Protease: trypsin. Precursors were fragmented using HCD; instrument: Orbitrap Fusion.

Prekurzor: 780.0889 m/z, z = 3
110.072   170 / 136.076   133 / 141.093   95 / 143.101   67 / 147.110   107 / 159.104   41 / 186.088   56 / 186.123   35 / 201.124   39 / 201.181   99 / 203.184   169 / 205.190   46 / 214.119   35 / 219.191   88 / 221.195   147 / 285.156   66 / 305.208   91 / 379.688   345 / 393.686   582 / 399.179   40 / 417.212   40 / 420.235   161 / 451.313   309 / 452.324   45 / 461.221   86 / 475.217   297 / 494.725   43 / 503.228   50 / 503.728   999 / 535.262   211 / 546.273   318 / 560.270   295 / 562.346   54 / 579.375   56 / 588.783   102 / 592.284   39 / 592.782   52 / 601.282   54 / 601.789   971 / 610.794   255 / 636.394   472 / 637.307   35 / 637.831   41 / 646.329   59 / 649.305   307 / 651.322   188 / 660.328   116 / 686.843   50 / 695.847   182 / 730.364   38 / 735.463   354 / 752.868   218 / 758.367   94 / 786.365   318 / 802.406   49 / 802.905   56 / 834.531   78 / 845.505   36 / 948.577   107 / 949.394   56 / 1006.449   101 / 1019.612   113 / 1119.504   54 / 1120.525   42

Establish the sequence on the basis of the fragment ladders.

In neutral form, the 3+ precursor at m/z 780.0889 has a mass of 2337.245 Da.

y ions: C-terminus first, starting mass water plus a proton (19.018):
y1 451.313: +432.295 = K(+304.21)
y2 579.375: +128.062 = Q
y3 636.394: +57.019 = G
y4 735.463: +99.069 = V
y5 834.531: +99.068 = V
y6 948.577: +114.046 = N
y7 1019.612: +71.035 = A
Step from the last y ion to MH+: 1318.64 = a gap that this step does not resolve

b ladder from the N-terminus, baseline proton = 1.007:
b1 420.235: +419.228 = D with the terminal +304.21
b2 535.262: +115.027 = D
b3 592.284: +57.022 = G
b4 649.305: +57.021 = G
b5 786.365: +137.060 = H
b7 1006.449: +220.084 = a mass that would fit G + Y

Given the precursor mass, the b ion at 1006.449 and the y ion at 1019.612 break bonds that are 313.20 apart: a gap that this step does not resolve

Partial sequence: [iTRAQ8plex]-DDGGH<220.084><313.20>ANVVGQK[iTRAQ8plex].

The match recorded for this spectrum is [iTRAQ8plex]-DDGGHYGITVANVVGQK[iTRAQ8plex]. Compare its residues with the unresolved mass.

Gap 220.084 -> YG (220.085)
Gap 313.20 -> ITV (313.200)
Its calculated mass is 2337.254 Da, and the precursor gives 2337.245.

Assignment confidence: near certain
Fragment annotation: [(451.313, "y1"), (579.375, "y2"), (636.394, "y3"), (735.463, "y4"), (834.531, "y5"), (948.577, "y6"), (1019.612, "y7"), (420.235, "b1"), (535.262, "b2"), (592.284, "b3"), (649.305, "b4"), (786.365, "b5"), (393.686, "b5(2+)"), (475.217, "b6(2+)"), (1006.449, "b7"), (503.728, "b7(2+)"), (560.270, "b8(2+)"), (610.794, "b9(2+)"), (660.328, "b10(2+)"), (695.847, "b11(2+)"), (752.868, "b12(2+)"), (802.406, "b13(2+)"), (562.346, "y2-17"), (494.725, "b7-18(2+)"), (601.789, "b9-18(2+)"), (651.322, "b10-18(2+)"), (686.843, "b11-18(2+)"), (758.367, "a5"), (186.088, "int(AN)"), (186.123, "int(NV-28)"), (201.124, "int(TV)"), (214.119, "int(NV)"), (285.156, "int(VAN)"), (110.072, "Imm-H"), (136.076, "Imm-Y"), (802.905, "b13(2+) isotope")]